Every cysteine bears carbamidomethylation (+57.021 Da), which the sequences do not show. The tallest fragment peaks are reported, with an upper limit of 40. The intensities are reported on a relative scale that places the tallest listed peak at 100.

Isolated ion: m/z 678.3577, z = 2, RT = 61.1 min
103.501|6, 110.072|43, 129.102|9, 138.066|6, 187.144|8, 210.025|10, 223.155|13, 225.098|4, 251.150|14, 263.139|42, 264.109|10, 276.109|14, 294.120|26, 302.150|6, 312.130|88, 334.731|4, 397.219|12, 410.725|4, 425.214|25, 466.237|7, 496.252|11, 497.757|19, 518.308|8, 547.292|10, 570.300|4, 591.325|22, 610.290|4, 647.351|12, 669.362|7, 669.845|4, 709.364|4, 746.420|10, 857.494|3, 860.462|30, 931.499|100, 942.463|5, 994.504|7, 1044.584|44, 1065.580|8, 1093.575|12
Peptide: SSHIANVERVPF
Match probability: 99%
Modifications: none; Elemental formula: C60H94N18O18; Monoisotopic mass: 1354.6993 Da; Intensity explained: 85%; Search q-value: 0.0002; Order taken from the database: P11-F12
Peak assignments:
103.501|6 "?", 110.072|43 "Imm-H", 129.102|9 "?", 138.066|6 "?", 187.144|8 "?", 210.025|10 "?", 223.155|13 "internal-HI-CO", 225.098|4 "internal-SH", 251.150|14 "internal-HI", 263.139|42 "y2", 264.109|10 "?", 276.109|14 "?", 294.120|26 "b3-H2O", 302.150|6 "?", 312.130|88 "b3", 334.731|4 "?", 397.219|12 "a4", 410.725|4 "?", 425.214|25 "b4", 466.237|7 "?", 496.252|11 "b5", 497.757|19 "b9^2+", 518.308|8 "y4", 547.292|10 "b10^2+", 570.300|4 "?", 591.325|22 "y10^2+", 610.290|4 "b6", 647.351|12 "y5", 669.362|7 "?", 669.845|4 "precursor-NH3^2+", 709.364|4 "b7", 746.420|10 "y6", 857.494|3 "?", 860.462|30 "y7", 931.499|100 "y8", 942.463|5 "?", 994.504|7 "b9", 1044.584|44 "y9", 1065.580|8 "a10", 1093.575|12 "b10"

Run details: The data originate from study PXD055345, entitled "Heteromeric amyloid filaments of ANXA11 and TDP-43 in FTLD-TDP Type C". Species sampled: Homo sapiens. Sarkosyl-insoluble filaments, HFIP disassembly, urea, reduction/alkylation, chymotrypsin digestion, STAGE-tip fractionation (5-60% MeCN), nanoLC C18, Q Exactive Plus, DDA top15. Sample conditions: material: prefrontal cortex, sarkosyl-insoluble filament extract; clinical group: FTLD-TDP type C; extract: sarkosyl-insoluble, chymotrypsin digest; fraction: 3. The digesting enzyme was chymotrypsin. Instrument: Q Exactive Plus; fragmentation: HCD.